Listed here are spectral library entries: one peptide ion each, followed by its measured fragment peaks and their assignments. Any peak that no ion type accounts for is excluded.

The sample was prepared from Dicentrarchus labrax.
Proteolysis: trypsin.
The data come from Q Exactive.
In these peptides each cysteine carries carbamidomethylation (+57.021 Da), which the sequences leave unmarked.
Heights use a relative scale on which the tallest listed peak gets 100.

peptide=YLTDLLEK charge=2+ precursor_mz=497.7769
```
74.061	1% = imm. T
84.045	2% = imm. E-H2O
84.082	4% = imm. K-NH3
86.097	40% = imm. L/I
102.056	1% = imm. E
129.102	5% = y1-H2O
130.087	4% = y1-NH3
136.076	100% = imm. Y
147.113	6% = y1
201.123	4% = internal-DL-CO
215.139	2% = internal-LT
217.082	4% = internal-TD
227.176	2% = internal-LL
229.119	1% = internal-DL
243.134	2% = internal-LE
249.160	47% = a2
258.145	7% = y2-H2O
276.156	8% = y2
277.155	6% = b2
312.156	2% = internal-LTD-H2O
330.166	14% = internal-LTD
389.240	6% = y3
443.250	4% = internal-LTDL
502.324	7% = y4
617.352	4% = y5
718.398	18% = y6
813.471	1% = y7-H2O
831.483	3% = y7
```
Confidence: very strong, 99%

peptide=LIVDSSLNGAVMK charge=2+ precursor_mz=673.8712
```
101.071	17% = internal-GA-CO
129.066	19% = internal-GA
129.102	10% = y1-H2O
130.086	7% = y1-NH3
147.113	12% = y1
185.165	6% = internal-IV-CO
187.108	5% = internal-VD-CO
199.180	100% = a2
213.160	3% = internal-IV
215.102	6% = internal-VD
227.175	48% = b2
228.134	3% = internal-LN
243.109	3% = internal-NGA
278.153	9% = y2
326.244	3% = b3
342.177	3% = internal-NGAV
377.221	8% = y3
448.259	4% = y4
505.279	9% = y5
619.323	12% = y6
732.408	7% = y7
819.439	7% = y8
906.469	16% = y9
1021.498	19% = y10
1102.553	2% = y11-H2O
1120.566	25% = y11
```
Confidence: very strong, 99%

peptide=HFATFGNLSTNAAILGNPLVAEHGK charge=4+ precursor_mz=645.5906
```
187.108	14% = y2-NH3
204.134	19% = y2
257.124	27% = internal-NAA
257.139	29% = a2
285.134	47% = b2
285.156	16% = internal-GNL
287.135	16% = internal-TNA
338.144	12% = internal-AEH
341.194	43% = y3
358.172	17% = internal-TNAA
425.743	18% = y8^2
439.209	18% = b4-H2O
457.220	28% = b4
470.236	20% = y4
541.273	68% = y5
567.816	13% = y11^2
604.287	19% = b5
640.341	68% = y6
661.310	34% = b6
753.426	13% = y7
775.353	100% = b7
850.479	90% = y8
888.437	24% = b8
964.519	20% = y9
1021.546	74% = y10
1134.628	44% = y11
1135.630	44% = y11+i
1247.712	15% = y12
```
Confidence: very strong, 99%